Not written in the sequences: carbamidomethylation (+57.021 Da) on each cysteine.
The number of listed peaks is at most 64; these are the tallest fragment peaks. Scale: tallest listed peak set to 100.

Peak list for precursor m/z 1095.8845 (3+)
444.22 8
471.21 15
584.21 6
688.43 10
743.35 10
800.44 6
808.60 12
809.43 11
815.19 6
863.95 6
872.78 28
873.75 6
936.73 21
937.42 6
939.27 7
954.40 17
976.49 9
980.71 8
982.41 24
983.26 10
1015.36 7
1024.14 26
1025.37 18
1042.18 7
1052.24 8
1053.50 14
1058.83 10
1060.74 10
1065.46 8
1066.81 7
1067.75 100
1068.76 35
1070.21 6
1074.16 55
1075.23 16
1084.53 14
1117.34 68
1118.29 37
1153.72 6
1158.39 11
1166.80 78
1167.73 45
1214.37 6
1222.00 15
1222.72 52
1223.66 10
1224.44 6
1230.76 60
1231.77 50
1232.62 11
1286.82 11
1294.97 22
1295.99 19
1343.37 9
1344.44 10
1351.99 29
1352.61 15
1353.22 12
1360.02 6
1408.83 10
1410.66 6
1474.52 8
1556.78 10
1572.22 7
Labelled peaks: 444.22 -> y3 +LRR, 808.60 -> y13++, 872.78 -> y14++ +Q, 980.71 -> y16++ +SE, 1024.14 -> y17++ +S, 1067.75 -> y18++ +S, 1117.34 -> y19++ +V, 1166.80 -> y20++ +V, 1230.76 -> y21++ +Q, 1294.97 -> y22++ +K, 1351.99 -> y23++ +N, 939.27 -> y24+++ +L, 471.21 -> b4, 584.21 -> b5 +L, 954.40 -> b8 +NKQ, 1053.50 -> b9 +V, 982.41 -> y25+++ or y8-NH3
Call: (pyro)-QTEELNKQVVSSSEQLQSCQAEIIELRR
Certainty: probable, 90%
PTMs: cyclisation to pyroglutamate on the N-terminus
Chemical formula: C136H229N41O51S
Theoretical neutral mass: 3284.6307 Da
Precursor mass error: +0.3 ppm
Bond coverage: 12 of 27
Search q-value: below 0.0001
Measured neutral mass: 3284.632 Da
Order not fixed by the main ion series: Q1-E4, S13-E14, L16-E25, L26-R28

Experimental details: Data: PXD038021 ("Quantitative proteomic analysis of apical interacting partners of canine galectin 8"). The sample under study is from Canis lupus familiaris. Recorded for this sample: treatment: GST-galectin 8 pull-down; extract: apical biotinylation and two-step affinity purification. Enzyme used for proteolysis: trypsin. Instrument: LTQ Orbitrap Elite; fragmentation: CID. Expect fragment mass errors of up to 0.5 m/z.